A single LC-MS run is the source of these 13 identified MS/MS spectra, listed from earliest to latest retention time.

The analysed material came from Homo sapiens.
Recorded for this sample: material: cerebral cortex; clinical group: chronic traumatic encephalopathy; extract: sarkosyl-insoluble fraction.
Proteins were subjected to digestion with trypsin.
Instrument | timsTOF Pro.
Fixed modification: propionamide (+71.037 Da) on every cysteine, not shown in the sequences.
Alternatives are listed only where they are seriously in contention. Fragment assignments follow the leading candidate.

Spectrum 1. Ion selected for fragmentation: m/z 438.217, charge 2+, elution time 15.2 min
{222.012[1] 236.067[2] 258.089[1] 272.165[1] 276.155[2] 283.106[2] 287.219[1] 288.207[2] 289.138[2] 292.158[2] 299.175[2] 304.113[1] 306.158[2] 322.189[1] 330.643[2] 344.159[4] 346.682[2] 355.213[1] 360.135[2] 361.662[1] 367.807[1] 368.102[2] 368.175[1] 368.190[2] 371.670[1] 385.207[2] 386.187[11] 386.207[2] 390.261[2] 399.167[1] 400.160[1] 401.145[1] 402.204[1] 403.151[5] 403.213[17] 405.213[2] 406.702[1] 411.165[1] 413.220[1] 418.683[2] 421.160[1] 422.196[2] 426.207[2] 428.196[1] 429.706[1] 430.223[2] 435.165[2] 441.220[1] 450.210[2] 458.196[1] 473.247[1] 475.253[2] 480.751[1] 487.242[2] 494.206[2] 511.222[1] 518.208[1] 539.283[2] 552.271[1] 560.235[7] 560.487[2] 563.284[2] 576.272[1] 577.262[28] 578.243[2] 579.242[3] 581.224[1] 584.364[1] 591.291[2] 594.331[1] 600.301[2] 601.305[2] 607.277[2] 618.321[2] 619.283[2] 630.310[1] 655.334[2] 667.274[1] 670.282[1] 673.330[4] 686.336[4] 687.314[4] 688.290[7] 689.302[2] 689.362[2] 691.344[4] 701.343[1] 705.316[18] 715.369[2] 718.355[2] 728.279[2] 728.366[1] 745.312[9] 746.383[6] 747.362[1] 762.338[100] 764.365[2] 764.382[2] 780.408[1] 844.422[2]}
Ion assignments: 306.158 (y2+ +MR); 403.213 (y3+ +P); 577.262 (y4+ +C); 289.138 (y4++); 705.316 (y5+ +Q); 762.338 (y6+ +G); 299.175 (b3+ +IGQ); 386.187 (y3-NH3+); 560.235 (y4-NH3+); 688.290 (y5-NH3+); 745.312 (y6-NH3+); 429.706 (parent-NH3++); 360.135 (GQC internal)
Best hit: IGQCPMR
How sure: strong, 95%
Not ruled out: none found
Calculated monoisotopic mass: 874.4153 Da; Backbone bonds with an ion: 5 of 6; Stretches of unproven order: M6-R7

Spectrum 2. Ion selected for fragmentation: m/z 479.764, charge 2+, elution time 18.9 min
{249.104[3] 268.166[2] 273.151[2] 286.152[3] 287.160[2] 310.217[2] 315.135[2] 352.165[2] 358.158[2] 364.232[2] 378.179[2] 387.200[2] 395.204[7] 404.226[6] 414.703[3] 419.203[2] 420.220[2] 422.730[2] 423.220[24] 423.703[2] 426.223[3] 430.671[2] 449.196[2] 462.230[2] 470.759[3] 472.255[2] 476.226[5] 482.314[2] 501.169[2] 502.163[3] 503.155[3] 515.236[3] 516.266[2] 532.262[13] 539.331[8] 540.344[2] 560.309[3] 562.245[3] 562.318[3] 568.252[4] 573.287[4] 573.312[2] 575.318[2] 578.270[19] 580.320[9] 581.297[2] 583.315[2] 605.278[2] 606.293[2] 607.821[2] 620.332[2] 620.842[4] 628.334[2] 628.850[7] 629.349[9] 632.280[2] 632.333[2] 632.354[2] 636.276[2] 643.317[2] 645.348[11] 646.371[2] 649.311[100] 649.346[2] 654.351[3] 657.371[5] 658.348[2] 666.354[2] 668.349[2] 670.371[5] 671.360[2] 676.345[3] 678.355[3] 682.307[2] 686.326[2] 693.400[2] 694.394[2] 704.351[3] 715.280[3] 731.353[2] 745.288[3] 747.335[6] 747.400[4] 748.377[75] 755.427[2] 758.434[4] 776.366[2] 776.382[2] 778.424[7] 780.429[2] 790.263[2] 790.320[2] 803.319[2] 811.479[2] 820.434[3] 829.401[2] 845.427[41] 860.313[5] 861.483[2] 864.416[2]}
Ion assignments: 404.226 (y3+ +TQR); 578.270 (y4+ +C); 649.311 (y5+ +A); 748.377 (y6+ +V); 845.427 (y7+ +P); 423.220 (y7++); 310.217 (b3+ +LPV); 286.152 (y2-NH3+); 387.200 (y3-NH3+); 632.280 (y5-NH3+); 731.353 (y6-NH3+); 414.703 (y7-NH3++); 470.759 (parent-H2O++); 268.166 (PVA internal)
Best hit: LPVACTQR
How sure: very strong, 99%
Not ruled out: none found
Calculated monoisotopic mass: 957.5066 Da; Backbone bonds with an ion: 5 of 7; Stretches of unproven order: T6-R8

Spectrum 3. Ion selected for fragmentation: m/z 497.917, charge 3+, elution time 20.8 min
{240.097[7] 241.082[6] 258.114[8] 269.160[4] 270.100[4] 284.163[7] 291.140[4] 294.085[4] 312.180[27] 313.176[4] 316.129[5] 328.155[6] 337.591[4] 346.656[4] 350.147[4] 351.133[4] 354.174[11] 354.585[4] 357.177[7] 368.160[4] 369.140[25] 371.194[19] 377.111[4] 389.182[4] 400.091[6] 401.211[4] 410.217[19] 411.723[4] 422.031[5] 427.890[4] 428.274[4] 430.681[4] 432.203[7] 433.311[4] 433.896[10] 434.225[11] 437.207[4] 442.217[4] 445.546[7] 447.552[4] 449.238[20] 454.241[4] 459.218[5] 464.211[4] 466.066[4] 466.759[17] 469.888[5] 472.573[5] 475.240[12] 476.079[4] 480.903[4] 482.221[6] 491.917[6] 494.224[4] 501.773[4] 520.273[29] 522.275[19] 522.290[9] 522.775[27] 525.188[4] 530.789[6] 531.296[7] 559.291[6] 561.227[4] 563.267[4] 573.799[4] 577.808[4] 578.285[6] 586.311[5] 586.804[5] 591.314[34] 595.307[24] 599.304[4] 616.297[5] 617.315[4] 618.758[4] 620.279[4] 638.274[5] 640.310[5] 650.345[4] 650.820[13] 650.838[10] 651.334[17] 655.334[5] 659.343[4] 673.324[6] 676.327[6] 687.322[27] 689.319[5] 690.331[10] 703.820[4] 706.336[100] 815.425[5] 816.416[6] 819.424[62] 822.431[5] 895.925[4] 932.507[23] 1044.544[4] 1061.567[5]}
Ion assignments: 312.180 (y2+ +HR); 449.238 (y3+ +H); 520.273 (y4+ +A); 591.314 (y5+ +A); 706.336 (y6+ +D); 819.424 (y7+ +L); 410.217 (y7++); 932.507 (y8+ +L); 466.759 (y8++); 530.789 (y9++ +Q); 595.307 (y10++ +E); 659.343 (y11++ +Q); 673.324 (b6+); 689.319 (y6-NH3+); 401.211 (y7-H2O++); 522.275 (y9-NH3++); 586.311 (y10-H2O++); 586.804 (y10-NH3++); 650.820 (y11-NH3++); 491.917 (parent-H2O+++); 371.194 (EQL internal)
Best hit: SSQEQLLDAAHHR
How sure: very strong, 99%
Not ruled out: none found
Calculated monoisotopic mass: 1490.7226 Da; Backbone bonds with an ion: 10 of 12; Stretches of unproven order: H12-R13

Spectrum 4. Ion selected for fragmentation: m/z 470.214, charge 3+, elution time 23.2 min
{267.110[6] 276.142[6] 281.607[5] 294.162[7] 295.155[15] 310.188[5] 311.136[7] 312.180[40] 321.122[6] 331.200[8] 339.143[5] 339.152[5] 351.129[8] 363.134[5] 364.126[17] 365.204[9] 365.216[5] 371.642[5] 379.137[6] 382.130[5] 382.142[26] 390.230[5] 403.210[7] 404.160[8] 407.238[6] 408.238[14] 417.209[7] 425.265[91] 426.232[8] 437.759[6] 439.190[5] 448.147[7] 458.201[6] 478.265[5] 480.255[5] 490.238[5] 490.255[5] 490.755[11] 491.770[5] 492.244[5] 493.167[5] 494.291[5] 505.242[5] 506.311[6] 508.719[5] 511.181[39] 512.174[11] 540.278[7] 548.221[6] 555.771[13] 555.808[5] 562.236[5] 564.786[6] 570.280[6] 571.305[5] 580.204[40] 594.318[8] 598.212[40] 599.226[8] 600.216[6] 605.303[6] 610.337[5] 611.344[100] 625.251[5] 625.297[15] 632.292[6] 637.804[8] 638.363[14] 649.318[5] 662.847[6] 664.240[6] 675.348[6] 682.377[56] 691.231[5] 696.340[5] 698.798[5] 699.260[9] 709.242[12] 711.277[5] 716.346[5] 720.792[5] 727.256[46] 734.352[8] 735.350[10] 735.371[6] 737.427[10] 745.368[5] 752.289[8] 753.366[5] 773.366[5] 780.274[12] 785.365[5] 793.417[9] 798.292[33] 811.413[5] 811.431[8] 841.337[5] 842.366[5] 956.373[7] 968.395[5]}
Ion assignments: 312.180 (y2+ +HR); 425.265 (y3+ +L); 611.344 (y4+ +W); 682.377 (y5+ +A); 811.413 (y6+ +E); 267.110 (b2+ +HE); 382.130 (b3+ +D); 511.181 (b4+ +E); 598.212 (b5+ +S); 727.256 (b6+ +E); 364.126 (b6++); 798.292 (b7+ +A); 295.155 (y2-NH3+); 408.238 (y3-NH3+); 594.318 (y4-NH3+); 793.417 (y6-H2O+); 505.242 (y8-H2O++); 493.167 (b4-H2O+); 580.204 (b5-H2O+); 709.242 (b6-H2O+); 780.274 (b7-H2O+); 699.260 (a6+)
Best hit: HEDESEAWLHR
How sure: very strong, 99%
Not ruled out: none found
Calculated monoisotopic mass: 1407.6167 Da; Backbone bonds with an ion: 8 of 10; Stretches of unproven order: H1-E2, H10-R11

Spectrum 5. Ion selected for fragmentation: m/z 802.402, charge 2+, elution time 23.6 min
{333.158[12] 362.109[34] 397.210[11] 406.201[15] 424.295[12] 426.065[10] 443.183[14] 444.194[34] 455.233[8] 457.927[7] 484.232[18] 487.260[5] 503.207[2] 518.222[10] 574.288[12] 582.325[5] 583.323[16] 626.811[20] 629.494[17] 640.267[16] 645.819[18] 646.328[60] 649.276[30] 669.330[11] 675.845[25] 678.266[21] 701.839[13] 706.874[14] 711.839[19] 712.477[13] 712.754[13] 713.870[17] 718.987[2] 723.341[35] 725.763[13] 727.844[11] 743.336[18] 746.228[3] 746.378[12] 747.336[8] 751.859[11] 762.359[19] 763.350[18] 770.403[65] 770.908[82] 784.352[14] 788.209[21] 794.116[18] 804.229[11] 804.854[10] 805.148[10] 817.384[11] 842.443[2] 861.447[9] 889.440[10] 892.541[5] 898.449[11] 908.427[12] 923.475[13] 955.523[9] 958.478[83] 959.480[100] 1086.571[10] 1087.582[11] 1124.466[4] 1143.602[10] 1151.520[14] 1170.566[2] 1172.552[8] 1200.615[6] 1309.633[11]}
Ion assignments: 649.276 (y5+); 762.359 (y6+ +L); 958.478 (y8+ +PV); 1086.571 (y9+ +K); 1143.602 (y10+ +G); 645.819 (y11++ +M[+15.9949]); 518.222 (b5+); 646.328 (b6+ +K); 842.443 (b8+ +PV); 955.523 (b9+ +L); 701.839 (y12-NH3++); 397.210 (b4-CH4SO+); 582.325 (b6-CH4SO+); 770.403 (parent-CH4SO++); 333.158 (M[+15.9949]GK internal); 770.908 (parent-CH4SO++ M+1); 959.480 (y8+ M+1); 1087.582 (y9+ M+1)
Best hit: IAEM[+15.9949]GKPVLGENCR
How sure: strong, 90%
Not ruled out: none found
Calculated monoisotopic mass: 1602.7858 Da; Backbone bonds with an ion: 6 of 13; Stretches of unproven order: I1-E3, P7-V8, G10-R14

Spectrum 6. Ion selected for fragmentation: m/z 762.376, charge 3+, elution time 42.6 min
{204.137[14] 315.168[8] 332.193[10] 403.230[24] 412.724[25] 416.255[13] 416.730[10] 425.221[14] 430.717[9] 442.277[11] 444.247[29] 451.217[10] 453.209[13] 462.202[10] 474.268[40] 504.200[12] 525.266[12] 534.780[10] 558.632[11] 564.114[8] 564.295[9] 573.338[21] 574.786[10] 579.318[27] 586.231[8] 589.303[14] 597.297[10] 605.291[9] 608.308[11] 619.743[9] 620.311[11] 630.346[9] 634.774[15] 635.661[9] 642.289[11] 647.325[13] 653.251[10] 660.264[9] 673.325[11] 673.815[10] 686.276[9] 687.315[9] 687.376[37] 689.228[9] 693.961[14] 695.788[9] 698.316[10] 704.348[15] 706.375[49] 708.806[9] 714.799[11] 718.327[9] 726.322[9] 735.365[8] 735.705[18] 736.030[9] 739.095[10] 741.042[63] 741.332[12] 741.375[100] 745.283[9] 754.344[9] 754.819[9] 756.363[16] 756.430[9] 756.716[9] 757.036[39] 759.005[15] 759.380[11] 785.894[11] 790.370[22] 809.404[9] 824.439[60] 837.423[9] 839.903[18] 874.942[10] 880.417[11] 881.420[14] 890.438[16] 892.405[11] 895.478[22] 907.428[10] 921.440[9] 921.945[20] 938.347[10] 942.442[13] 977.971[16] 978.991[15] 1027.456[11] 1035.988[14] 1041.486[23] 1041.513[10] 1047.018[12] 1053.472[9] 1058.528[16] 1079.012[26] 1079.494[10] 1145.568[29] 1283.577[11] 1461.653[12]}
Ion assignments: 204.137 (y2+ +GK); 332.193 (y3+ +Q); 403.230 (y4+ +A); 474.268 (y5+ +A); 573.338 (y6+ +V); 687.376 (y7+ +N); 824.439 (y8+ +H); 412.724 (y8++); 895.478 (y9+ +A); 1058.528 (y10+ +Y); 1145.568 (y11+ +S); 790.370 (y14++ +CM[+15.9949]I); 839.903 (y15++ +V); 921.440 (y16++ +Y); 977.971 (y17++ +I); 1079.012 (y19++ +SD); 444.247 (b4+); 706.375 (b6+ +YV); 880.417 (b7+ +C); 1027.456 (b8+ +M[+15.9949]); 1461.653 (b12+); 1041.486 (b18++); 315.168 (y3-NH3+); 1041.513 (y10-NH3+); 589.303 (b5-H2O+); 605.291 (b10-H2O++); 687.315 (b11-NH3++); 741.042 (parent-CH4SO+++); 756.363 (parent-H2O+++); 741.375 (parent-CH4SO+++ M+1); 921.945 (y16++ M+1)
Best hit: KSDIYVCM[+15.9949]ISYAHNVAAQGK
How sure: very strong, 99%
Not ruled out: none found
Calculated monoisotopic mass: 2284.0980 Da; Backbone bonds with an ion: 17 of 19; Stretches of unproven order: S2-D3, G19-K20

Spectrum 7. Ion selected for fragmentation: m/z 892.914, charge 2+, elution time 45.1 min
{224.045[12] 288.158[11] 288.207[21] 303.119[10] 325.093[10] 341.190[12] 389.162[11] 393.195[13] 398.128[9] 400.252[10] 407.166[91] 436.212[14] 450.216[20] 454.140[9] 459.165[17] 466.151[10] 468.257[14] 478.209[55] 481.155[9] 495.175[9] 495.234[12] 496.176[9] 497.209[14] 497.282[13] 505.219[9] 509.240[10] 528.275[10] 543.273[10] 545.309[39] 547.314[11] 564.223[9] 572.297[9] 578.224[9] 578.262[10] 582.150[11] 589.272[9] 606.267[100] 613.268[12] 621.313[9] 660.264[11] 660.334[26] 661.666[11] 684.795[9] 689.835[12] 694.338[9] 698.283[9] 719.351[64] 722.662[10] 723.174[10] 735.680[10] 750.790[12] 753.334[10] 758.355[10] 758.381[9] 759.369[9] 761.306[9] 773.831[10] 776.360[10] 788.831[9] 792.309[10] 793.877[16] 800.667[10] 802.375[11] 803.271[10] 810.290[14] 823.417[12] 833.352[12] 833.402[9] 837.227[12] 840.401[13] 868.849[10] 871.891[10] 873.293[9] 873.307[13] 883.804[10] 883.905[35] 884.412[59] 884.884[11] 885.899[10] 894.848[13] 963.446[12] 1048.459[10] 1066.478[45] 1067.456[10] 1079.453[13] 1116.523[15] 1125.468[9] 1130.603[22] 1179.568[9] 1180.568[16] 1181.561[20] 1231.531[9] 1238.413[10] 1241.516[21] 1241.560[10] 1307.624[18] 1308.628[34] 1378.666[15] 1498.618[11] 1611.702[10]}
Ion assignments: 288.207 (y2+ +IR); 545.309 (y4+ +QE); 660.334 (y5+ +D); 1066.478 (y9+); 1179.568 (y10+ +L); 1307.624 (y11+ +Q); 1378.666 (y12+ +A); 689.835 (y12++); 758.355 (y13++ +H); 407.166 (b4+); 478.209 (b5+ +A); 606.267 (b6+ +Q); 719.351 (b7+ +L); 776.360 (b8+ +G); 684.795 (b13++); 528.275 (y4-NH3+); 1048.459 (y9-H2O+); 389.162 (b4-H2O+); 883.905 (parent-H2O++); 884.412 (parent-NH3++)
Best hit: [-17.0265]-QASHAQLGDAYDQEIR
How sure: very strong, 99%
Not ruled out: none found
Calculated monoisotopic mass: 1783.8125 Da; Backbone bonds with an ion: 10 of 15; Stretches of unproven order: Q1-S3, D9-Y11, I15-R16

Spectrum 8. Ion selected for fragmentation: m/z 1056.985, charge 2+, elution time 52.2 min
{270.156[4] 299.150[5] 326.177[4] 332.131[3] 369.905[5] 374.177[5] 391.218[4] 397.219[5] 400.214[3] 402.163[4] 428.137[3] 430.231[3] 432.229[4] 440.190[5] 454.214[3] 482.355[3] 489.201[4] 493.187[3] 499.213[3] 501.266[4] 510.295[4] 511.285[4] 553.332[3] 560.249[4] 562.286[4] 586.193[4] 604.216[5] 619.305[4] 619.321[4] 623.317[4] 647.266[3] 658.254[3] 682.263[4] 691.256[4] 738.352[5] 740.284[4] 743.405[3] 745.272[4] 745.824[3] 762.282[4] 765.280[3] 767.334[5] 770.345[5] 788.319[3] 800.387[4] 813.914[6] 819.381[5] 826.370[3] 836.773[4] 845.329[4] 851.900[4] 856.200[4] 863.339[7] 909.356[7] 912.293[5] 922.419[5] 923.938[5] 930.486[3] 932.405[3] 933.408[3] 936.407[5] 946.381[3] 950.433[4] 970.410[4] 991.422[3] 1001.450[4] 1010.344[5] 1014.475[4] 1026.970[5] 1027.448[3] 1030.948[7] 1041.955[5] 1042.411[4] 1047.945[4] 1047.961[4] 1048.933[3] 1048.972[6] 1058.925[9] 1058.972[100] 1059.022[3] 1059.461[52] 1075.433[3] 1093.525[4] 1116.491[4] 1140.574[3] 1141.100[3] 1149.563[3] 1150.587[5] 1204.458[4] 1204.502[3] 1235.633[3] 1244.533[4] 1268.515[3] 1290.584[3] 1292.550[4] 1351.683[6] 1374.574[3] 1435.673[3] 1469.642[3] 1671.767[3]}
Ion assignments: 430.231 (y4+); 1149.563 (y10+); 1351.683 (y12+ +TT); 402.163 (b4+); 489.201 (b5+ +S); 604.216 (b6+ +D); 691.256 (b7+ +S); 762.282 (b8+ +A); 863.339 (b9+ +T); 745.272 (b8-NH3+); 845.329 (b9-H2O+); 946.381 (b10-H2O+); 1075.433 (b11-NH3+); 1047.961 (parent-H2O++)
Best hit: GTNESDSATTQFTTEIDAPK
How sure: strong, 90%
Not ruled out: none found
Calculated monoisotopic mass: 2111.9495 Da; Backbone bonds with an ion: 8 of 19; Stretches of unproven order: G1-E4, Q11-I16, D17-K20

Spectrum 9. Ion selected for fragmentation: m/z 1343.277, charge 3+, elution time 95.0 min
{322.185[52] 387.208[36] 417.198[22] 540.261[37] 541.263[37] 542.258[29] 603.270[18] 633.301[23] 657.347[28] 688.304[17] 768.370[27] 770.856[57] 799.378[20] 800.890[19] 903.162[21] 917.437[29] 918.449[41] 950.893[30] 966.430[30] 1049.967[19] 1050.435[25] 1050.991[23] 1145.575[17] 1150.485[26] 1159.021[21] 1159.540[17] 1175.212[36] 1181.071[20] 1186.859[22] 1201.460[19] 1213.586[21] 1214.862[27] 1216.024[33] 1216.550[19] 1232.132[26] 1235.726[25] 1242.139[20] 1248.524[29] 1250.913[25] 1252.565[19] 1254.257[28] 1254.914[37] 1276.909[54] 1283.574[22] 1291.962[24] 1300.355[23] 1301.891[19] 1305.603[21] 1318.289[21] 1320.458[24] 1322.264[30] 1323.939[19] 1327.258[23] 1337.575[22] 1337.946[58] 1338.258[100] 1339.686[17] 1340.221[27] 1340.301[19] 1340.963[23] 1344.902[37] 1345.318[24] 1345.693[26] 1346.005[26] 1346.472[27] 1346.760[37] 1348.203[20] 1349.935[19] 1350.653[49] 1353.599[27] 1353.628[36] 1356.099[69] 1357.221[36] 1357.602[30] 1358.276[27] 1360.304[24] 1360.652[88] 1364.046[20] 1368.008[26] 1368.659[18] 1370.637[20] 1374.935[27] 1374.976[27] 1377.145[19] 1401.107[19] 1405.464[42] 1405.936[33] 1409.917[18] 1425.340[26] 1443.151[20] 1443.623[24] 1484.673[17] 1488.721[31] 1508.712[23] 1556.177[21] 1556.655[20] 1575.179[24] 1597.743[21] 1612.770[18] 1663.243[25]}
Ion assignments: 322.185 (y2+ +FR); 540.261 (y4+ +AM[+15.9949]); 768.370 (y6+ +DL); 541.263 (y9++ +ALE); 770.856 (y13++); 1597.743 (y14+ +G); 799.378 (y14++); 1049.967 (y19++); 1283.574 (y23++); 1556.177 (y28++); 387.208 (b4+); 603.270 (b6+ +SE); 917.437 (b9+ +SNI); 1216.024 (b23++); 1357.602 (b13-H2O+); 1337.575 (parent-NH3+++)
Best hit: MAAISESNINLCGSHCGVSIGEDGPSQM[+15.9949]ALEDLAM[+15.9949]FR
How sure: strong, 90%
Not ruled out: none found
Calculated monoisotopic mass: 4026.7890 Da; Backbone bonds with an ion: 11 of 36; Stretches of unproven order: M1-I4, S5-E6, S7-I9, N10-S14, H15-V18, S19-D23, P25-M28, A29-E31, D32-L33, A34-M35, F36-R37

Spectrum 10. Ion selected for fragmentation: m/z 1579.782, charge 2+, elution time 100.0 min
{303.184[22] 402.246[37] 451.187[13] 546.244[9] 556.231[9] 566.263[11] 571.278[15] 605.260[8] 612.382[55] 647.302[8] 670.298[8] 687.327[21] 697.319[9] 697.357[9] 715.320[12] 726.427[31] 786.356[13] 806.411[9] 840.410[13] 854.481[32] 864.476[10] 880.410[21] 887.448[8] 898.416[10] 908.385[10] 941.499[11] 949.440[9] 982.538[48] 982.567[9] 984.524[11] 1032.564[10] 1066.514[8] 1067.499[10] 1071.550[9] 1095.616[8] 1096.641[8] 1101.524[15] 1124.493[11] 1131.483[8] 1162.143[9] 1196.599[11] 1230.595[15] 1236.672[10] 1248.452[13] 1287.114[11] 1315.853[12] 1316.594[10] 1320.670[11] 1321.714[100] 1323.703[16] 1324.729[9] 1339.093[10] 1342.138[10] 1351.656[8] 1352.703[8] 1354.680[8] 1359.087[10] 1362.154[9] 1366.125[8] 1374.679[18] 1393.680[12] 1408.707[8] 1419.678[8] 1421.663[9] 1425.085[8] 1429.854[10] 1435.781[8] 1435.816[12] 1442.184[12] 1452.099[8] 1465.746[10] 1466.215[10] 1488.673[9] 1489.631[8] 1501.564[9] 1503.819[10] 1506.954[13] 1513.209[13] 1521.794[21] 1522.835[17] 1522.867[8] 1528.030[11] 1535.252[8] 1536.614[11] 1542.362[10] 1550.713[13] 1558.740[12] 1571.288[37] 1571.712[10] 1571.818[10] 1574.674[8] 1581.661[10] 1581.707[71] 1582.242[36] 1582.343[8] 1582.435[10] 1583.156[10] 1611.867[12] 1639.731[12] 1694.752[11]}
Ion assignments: 402.246 (y3+ +VQR); 612.382 (y5+ +PL); 726.427 (y6+ +N); 854.481 (y7+ +Q); 982.538 (y8+ +Q); 1095.616 (y9+ +L); 1321.714 (y11+ +PE); 1351.656 (y24++); 1465.746 (y26++ +LD); 571.278 (b5+); 715.320 (b7+ +SG); 1101.524 (b11+); 1230.595 (b12+ +E); 1503.819 (y13-H2O+); 697.319 (b7-H2O+); 898.416 (b9-NH3+); 1488.673 (b14-H2O+); 687.327 (a7+); 1571.288 (parent-NH3++)
Best hit: LDLDNSGSLSVEEFMSLPELQQNPLVQR
How sure: strong, 90%
Not ruled out: none found
Calculated monoisotopic mass: 3157.5601 Da; Backbone bonds with an ion: 13 of 27; Stretches of unproven order: L1-D2, L3-D4, S6-G7, S8-V11, E13-L17, P18-E19, P24-L25, V26-R28

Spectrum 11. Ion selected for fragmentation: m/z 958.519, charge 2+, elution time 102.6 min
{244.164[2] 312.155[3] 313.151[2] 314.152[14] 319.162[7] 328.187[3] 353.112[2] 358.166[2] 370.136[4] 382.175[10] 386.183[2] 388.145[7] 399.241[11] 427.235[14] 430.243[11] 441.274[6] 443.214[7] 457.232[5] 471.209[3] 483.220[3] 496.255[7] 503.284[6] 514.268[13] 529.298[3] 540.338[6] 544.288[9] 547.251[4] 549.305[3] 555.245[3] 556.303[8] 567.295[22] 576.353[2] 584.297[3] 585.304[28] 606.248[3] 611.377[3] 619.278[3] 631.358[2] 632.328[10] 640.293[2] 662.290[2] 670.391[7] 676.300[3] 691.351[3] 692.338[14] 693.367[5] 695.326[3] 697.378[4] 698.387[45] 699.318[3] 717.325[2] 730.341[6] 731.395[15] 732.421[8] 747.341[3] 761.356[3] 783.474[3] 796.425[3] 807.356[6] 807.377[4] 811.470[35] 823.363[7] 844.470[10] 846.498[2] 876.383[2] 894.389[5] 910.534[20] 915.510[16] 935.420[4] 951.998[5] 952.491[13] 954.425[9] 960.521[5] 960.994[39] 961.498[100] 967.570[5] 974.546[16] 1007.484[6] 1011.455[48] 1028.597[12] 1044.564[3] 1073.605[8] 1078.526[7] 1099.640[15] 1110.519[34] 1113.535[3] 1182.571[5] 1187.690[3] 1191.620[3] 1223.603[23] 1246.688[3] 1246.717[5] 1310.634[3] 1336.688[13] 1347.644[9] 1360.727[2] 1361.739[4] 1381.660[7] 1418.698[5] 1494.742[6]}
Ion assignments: 631.358 (y5+); 732.421 (y6+ +T); 974.546 (y8+ +EL); 1073.605 (y9+ +V); 1360.727 (y11+ +CL); 443.214 (b4+); 556.303 (b5+ +L); 730.341 (b6+ +C); 1361.739 (y11+ M+1)
Best hit: VVDELCLVELTEEILK
How sure: strong, 90%
Not ruled out: none found
Calculated monoisotopic mass: 1915.0224 Da; Backbone bonds with an ion: 7 of 15; Stretches of unproven order: V1-E4, E9-L10, E12-K16

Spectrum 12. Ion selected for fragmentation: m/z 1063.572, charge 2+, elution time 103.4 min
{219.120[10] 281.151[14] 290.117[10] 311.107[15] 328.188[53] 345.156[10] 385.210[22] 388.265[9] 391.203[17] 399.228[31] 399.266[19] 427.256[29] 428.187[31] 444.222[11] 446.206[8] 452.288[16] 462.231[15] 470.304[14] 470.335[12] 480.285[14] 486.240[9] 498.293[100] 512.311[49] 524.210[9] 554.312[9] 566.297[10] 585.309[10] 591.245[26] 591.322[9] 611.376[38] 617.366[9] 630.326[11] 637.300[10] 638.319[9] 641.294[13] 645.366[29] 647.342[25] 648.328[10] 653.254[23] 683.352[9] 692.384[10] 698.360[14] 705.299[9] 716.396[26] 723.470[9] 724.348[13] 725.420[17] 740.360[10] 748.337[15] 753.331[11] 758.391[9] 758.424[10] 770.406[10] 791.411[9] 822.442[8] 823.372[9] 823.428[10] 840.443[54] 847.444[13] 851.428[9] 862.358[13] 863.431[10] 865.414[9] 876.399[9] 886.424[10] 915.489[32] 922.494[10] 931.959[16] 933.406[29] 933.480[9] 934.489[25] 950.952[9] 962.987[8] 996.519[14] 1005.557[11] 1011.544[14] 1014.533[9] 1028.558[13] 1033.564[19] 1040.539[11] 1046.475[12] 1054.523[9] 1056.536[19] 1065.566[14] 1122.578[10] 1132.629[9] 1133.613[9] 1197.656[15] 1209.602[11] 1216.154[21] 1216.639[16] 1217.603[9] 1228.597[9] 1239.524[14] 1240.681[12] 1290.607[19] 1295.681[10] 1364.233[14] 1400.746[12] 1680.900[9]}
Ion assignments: 647.342 (y6+); 847.444 (y8+ +TV); 934.489 (y9+ +S); 1033.564 (y10+ +V); 1132.629 (y11+ +V); 385.210 (b4+); 498.293 (b5+ +L); 645.366 (b6+ +F); 480.285 (b5-H2O+); 470.304 (a5+); 617.366 (a6+)
Best hit: ELAALFYSVVVSTVSGNELK
How sure: strong, 90%
Not ruled out: none found
Calculated monoisotopic mass: 2125.1307 Da; Backbone bonds with an ion: 8 of 19; Stretches of unproven order: E1-A4, Y7-V9, T13-V14, S15-K20
Further peaks fit a co-eluting peptide: FQSVPAQPGQTSPLLQYFGILLDQGQLNK, charge 3, m/z 1063.23; its peaks: 630.326 (b6+); 758.391 (b7+); 915.489 (y8+); 1228.597 (b12+)

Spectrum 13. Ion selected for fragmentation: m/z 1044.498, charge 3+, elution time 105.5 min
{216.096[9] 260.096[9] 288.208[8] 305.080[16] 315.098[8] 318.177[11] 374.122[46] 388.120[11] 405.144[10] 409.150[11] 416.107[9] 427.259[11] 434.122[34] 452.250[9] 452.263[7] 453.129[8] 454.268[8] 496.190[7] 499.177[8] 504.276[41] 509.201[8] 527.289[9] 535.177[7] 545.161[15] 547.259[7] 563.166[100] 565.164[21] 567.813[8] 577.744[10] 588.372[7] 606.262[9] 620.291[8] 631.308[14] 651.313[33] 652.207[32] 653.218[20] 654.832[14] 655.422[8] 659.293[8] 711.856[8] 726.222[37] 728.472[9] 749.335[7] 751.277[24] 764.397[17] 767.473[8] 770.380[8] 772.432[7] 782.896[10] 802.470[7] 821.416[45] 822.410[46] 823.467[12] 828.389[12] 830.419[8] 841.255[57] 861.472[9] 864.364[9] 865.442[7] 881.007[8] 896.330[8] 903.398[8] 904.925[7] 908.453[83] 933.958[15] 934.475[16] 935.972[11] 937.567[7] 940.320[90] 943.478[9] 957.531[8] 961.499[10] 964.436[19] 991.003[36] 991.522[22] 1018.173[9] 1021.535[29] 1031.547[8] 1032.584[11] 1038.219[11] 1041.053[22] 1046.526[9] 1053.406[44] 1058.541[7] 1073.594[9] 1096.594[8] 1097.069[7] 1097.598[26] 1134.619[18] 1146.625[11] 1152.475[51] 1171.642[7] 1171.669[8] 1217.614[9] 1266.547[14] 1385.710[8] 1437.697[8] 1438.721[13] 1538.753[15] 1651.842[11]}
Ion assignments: 318.177 (y3+ +NGK); 504.276 (y5+ +SV); 651.313 (y6+ +M[+15.9949]); 764.397 (y7+ +I); 821.416 (y8+ +G); 908.453 (y9+ +S); 1021.535 (y10+ +L); 1134.619 (y11+ +I); 567.813 (y11++); 654.832 (y12++ +C); 1437.697 (y13+ +E); 1538.753 (y14+ +T); 1651.842 (y15+ +L); 1096.594 (y21++); 305.080 (b2+ +[+42.0106]-M[+15.9949]D); 434.122 (b3+ +E); 563.166 (b4+ +E); 726.222 (b5+ +Y); 841.255 (b6+ +D); 940.320 (b7+ +V); 1053.406 (b8+ +I); 1152.475 (b9+ +V); 957.531 (y10-CH4SO+); 416.107 (b3-H2O+); 216.096 (GTG internal); 405.144 (TEC internal)
Best hit: [+42.0106]-M[+15.9949]DEEYDVIVLGTGLTECILSGIM[+15.9949]SVNGK
How sure: very strong, 99%
Not ruled out: none found
Calculated monoisotopic mass: 3130.4760 Da; Backbone bonds with an ion: 20 of 27; Stretches of unproven order: M1-D2, L10-G13, S24-V25, N26-K28